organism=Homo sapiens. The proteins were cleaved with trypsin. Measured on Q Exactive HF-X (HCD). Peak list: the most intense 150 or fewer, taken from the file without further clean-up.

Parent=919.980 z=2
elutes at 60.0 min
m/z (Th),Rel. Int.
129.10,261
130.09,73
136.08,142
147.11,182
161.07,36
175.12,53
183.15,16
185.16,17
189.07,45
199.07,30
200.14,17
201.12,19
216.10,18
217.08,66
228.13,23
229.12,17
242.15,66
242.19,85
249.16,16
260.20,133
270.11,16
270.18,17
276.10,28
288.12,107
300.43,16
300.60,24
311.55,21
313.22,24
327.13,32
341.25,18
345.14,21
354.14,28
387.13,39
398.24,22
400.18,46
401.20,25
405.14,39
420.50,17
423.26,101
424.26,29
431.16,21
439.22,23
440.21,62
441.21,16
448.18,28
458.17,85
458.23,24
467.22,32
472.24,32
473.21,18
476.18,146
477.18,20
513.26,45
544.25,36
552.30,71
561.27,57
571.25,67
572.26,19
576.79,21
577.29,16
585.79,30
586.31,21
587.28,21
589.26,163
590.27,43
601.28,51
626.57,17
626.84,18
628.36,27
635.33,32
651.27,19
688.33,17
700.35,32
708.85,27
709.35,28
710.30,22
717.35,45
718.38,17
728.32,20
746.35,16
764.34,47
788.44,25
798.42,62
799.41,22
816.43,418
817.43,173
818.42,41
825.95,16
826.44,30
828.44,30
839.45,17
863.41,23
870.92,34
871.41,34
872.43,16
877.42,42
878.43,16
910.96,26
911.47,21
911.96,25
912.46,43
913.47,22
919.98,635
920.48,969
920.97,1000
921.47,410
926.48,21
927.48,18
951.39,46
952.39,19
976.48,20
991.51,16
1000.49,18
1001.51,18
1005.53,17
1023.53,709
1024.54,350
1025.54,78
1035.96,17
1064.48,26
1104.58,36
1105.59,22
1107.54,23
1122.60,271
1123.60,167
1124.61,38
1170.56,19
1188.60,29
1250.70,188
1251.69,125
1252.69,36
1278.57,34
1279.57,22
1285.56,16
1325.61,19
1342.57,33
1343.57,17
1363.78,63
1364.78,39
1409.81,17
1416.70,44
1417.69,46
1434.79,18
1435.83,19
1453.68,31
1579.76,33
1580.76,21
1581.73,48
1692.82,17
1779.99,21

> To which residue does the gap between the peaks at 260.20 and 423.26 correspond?
Taking the difference yields 163.06, in agreement with tyrosine (Y), residue mass 163.06.

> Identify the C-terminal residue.
Lysine, symbol K.

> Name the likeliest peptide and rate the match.
* GMSEALKVPSSTVEYLK (99%)

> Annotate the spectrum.
- 147.11: y1+
- 260.20: y2+
- 423.26: y3+
- 552.30: y4+
- 839.45: y7+
- 926.48: y8+
- 1023.53: y9+
- 1122.60: y10+
- 1250.70: y11+
- 1363.78: y12+
- 825.95: y15++
- 189.07: b2+
- 276.10: b3+
- 405.14: b4+
- 476.18: b5+
- 589.26: b6+
- 717.35: b7+
- 816.43: b8+
- 1188.60: b12+
- 1416.70: b14+
- 708.85: b14++
- 1579.76: b15+
- 129.10: y1-H2O+
- 130.09: y1-NH3+
- 242.19: y2-H2O+
- 1005.53: y9-H2O+
- 1104.58: y10-H2O+
- 387.13: b4-H2O+
- 458.17: b5-H2O+
- 571.25: b6-H2O+
- 798.42: b8-H2O+
- 799.41: b8-NH3+
- 585.79: b12-H2O++
- 635.33: b13-H2O++
- 161.07: a2+
- 448.18: a5+
- 561.27: a6+
- 910.96: precursor-H2O++
- 919.98: precursor++
- 199.07: internal-SE-H2O
- 201.12: internal-TV
- 217.08: internal-SE
- 229.12: internal-VE
- 288.12: internal-SEA
- 313.22: internal-ALK
- 341.25: internal-LKV
- 472.24: internal-PSSTV
- 601.28: internal-PSSTVE
- 136.08: immonium Y
- 477.18: b5+ iso1
- 590.27: b6+ iso1
- 709.35: b14++ iso1
- 817.43: b8+ iso1
- 911.47: precursor-H2O++ iso1
- 920.48: precursor++ iso1
- 927.48: y8+ iso1
- 1024.54: y9+ iso1
- 1025.54: y9+ iso2
- 1105.59: y10-H2O+ iso1
- 1123.60: y10+ iso1
- 1124.61: y10+ iso2
- 1251.69: y11+ iso1
- 1252.69: y11+ iso2
- 1364.78: y12+ iso1
- 1417.69: b14+ iso1
- 1580.76: b15+ iso1

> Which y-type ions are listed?
y1, y2, y3, y4, y7, y8, y9, y10, y11, y12 and y15.